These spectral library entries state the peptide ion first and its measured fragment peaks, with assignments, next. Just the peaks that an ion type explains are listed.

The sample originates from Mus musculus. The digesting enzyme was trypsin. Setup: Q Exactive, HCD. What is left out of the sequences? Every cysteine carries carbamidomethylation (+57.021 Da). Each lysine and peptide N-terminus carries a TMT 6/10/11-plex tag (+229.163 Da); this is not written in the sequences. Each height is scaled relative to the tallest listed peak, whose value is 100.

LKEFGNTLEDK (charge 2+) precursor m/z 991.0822
102.056 [2] (E immonium)
230.170 [100] (whole tag)
315.258 [4] (a1+)
343.254 [5] (b1+)
359.249 [3] (y1-NH3+)
376.276 [74] (y1+)
491.303 [9] (y2+)
574.344 [3] (b6++)
620.343 [4] (y3+)
700.514 [5] (b2+)
733.430 [4] (y4+)
801.559 [4] (a3+)
829.555 [11] (b3+)
976.618 [8] (b4+)
982.574 [10] (precursor-NH3++)
1605.886 [13] (b10+)
1606.893 [15] (b10+ isotope)
Probability: 0.99

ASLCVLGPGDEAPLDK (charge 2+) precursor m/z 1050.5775
133.043 [3] (C(cam) immonium)
230.170 [87] (whole tag)
270.109 [7] (internal PGD)
273.213 [14] (a1+)
301.208 [23] (b1+)
326.170 [2] (internal PLD)
327.131 [4] (internal GPGD)
359.250 [3] (y1-NH3+)
360.244 [8] (a2+)
370.230 [4] (b2-H2O+)
376.276 [100] (y1+)
388.240 [31] (b2+)
470.190 [2] (internal PGDEA)
473.329 [12] (a3+)
483.314 [5] (b3-H2O+)
491.303 [13] (y2+)
501.324 [21] (b3+)
604.389 [3] (y3+)
633.359 [20] (a4+)
661.355 [62] (b4+)
701.440 [45] (y4+)
732.428 [15] (a5+)
760.423 [33] (b5+)
772.477 [12] (y5+)
845.516 [5] (a6+)
873.507 [23] (b6+)
883.509 [6] (y6-H2O+)
901.520 [10] (y6+)
930.528 [14] (b7+)
1073.573 [3] (y8+)
1170.626 [6] (y9+)
1171.628 [6] (a10+)
1199.634 [4] (b10+)
1227.644 [9] (y10+)
1328.678 [3] (b11+)
1340.735 [4] (y11+)
1341.732 [4] (y11+ isotope)
Probability: 0.99

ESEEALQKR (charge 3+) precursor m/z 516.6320
101.071 [8] (Q immonium)
102.055 [23] (E immonium)
112.087 [7] (R-NH3 immonium)
158.092 [10] (y1-NH3+)
175.119 [60] (y1+)
230.170 [100] (whole tag)
331.218 [18] (a1+)
359.213 [18] (b1+)
422.782 [35] (y5++)
446.246 [13] (b2+)
487.303 [14] (y6++)
575.288 [34] (b3+)
595.341 [19] (y8++)
643.409 [12] (y3-NH3+)
676.335 [8] (a4+)
704.330 [47] (b4+)
775.366 [35] (b5+)
888.448 [10] (b6+)
1016.513 [8] (b7+)
Probability: 0.99